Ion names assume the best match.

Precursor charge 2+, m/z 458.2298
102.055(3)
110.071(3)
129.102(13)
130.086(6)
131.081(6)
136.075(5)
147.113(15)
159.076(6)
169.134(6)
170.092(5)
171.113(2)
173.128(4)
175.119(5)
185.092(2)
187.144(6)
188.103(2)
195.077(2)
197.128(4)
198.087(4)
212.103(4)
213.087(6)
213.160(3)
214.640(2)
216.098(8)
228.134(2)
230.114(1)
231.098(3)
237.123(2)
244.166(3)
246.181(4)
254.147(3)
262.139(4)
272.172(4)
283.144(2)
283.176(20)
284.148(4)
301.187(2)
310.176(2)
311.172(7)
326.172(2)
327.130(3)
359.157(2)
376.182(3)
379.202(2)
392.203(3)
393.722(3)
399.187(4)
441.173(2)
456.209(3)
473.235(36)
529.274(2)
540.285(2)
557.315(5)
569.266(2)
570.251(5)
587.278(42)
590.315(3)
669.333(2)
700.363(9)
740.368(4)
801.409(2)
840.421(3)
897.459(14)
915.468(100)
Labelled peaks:
147.11,y1
262.14,y2
376.18,y3
473.24,y4
237.12,y4^2+
587.28,y5
700.36,y6
801.41,y7
216.10,b3
129.10,y1-H2O
130.09,y1-NH3
359.16,y3-NH3
456.21,y4-NH3
569.27,y5-H2O
570.25,y5-NH3
392.20,y7-H2O^2+
840.42,y8-H2O
198.09,b3-H2O
311.17,b4-H2O
188.10,a3
327.13,internal PND
441.17,internal NPND
Interpretation: GGTINPNDK - confident
Modified residues: none
Bonds covered: 7 of 8
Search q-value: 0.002
Precursor neutral mass: 914.445 Da
Residues the ladder does not order: none

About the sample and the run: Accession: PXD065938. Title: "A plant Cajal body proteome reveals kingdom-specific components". Sample origin: Nicotiana benthamiana. Sample details: material: leaf nuclear fractions and isolated Cajal bodies; extract: fluorescence-activated sorted nuclei and particles, crosslink reversed; method: label-free, Orbitrap Exploris 480, top20 HCD; pooled peak list. Protein cleavage by trypsin. Note that fragments of known charge are reported as if singly charged.